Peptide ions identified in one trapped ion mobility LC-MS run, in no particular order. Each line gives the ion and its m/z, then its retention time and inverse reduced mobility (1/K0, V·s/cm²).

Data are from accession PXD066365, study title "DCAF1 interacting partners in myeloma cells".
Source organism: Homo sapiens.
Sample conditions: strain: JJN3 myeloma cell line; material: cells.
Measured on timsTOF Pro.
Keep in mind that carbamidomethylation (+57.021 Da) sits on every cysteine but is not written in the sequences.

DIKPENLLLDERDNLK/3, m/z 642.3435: 78.9 min, 1/K0 0.929
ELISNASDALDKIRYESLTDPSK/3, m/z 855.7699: 90.2 min, 1/K0 0.975
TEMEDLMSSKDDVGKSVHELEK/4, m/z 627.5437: 72.9 min, 1/K0 0.861
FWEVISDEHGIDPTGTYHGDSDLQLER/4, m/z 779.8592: 91.8 min, 1/K0 0.980
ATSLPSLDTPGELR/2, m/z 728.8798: 76.2 min, 1/K0 0.977
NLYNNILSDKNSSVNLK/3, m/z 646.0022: 73.6 min, 1/K0 0.846
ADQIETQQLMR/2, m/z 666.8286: 54.9 min, 1/K0 0.920
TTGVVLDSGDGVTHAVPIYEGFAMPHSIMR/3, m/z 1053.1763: 96.6 min, 1/K0 1.258
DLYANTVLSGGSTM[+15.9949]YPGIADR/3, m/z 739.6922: 96.2 min, 1/K0 0.927
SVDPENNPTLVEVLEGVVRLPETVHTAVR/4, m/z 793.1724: 110.5 min, 1/K0 1.003
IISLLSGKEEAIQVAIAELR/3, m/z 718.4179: 105.9 min, 1/K0 1.007
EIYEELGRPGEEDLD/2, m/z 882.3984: 76.8 min, 1/K0 1.071